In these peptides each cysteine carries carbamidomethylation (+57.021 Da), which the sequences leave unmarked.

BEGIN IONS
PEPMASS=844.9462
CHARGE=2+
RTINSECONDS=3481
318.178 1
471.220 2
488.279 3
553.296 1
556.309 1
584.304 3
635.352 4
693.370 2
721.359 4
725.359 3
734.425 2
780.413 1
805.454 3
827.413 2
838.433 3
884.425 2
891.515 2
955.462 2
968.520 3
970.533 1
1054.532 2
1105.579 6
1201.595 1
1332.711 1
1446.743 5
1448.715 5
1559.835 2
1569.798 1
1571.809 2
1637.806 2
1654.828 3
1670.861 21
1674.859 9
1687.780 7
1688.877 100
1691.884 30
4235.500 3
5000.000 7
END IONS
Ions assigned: y3 +GNK 318.178, y5 +GL 488.279, y6 +F 635.352, y7 +V 734.425, y8 +A 805.454, y9 +Y 968.520, y10 +H 1105.579, y10²⁺ 553.296, y12 +NL 1332.711, y13 +N 1446.743, y14 +L 1559.835, y14²⁺ 780.413, b4 471.220, b5 +L 584.304, b6 +H 721.359, b7 +Y 884.425, b8 +A 955.462, b9 +V 1054.532, b10 +F 1201.595, a5 556.309, a6 693.370, prec 1688.877
Shortlist:
* ELNNLHYAVFGLGNK (near certain, 99%)
Calculated monoisotopic mass: 1687.8682 Da | Error: +5.7 ppm | Cleavages seen: 11 of 14 | Precursor neutral mass: 1687.878 Da | Order not shown by the fragments: G11-L12, G13-K15

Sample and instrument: Material from Adineta vaga was analysed. Recorded for this sample: material: whole animal soluble protein extract. The proteins had been digested by trypsin. MS/MS acquired on timsTOF Pro.